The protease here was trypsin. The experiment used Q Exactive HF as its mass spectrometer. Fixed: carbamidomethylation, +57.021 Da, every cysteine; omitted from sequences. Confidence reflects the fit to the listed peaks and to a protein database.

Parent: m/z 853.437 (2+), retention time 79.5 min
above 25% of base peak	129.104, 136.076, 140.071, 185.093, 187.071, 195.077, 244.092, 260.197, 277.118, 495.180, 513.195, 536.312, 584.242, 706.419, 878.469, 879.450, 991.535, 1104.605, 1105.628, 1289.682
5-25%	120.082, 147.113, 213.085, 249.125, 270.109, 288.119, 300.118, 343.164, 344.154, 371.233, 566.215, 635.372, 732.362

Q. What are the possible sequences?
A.
* ETGEGGALLGDAVFELK, 99%

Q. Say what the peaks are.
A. imm F = 120.082, y1-H2O = 129.104, y1 = 147.113, GE internal = 187.071, b2-H2O = 213.085, GEG internal = 244.092, FE-CO internal = 249.125, y2 = 260.197, b3-H2O = 270.109, FE internal = 277.118, b3 = 288.119, GDAV internal = 343.164, y3-H2O = 371.233, b6-H2O = 513.195, y4 = 536.312, b7-H2O = 584.242, y5 = 635.372, y6 = 706.419, y8 = 878.469, y9 = 991.535

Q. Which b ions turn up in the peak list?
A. b3.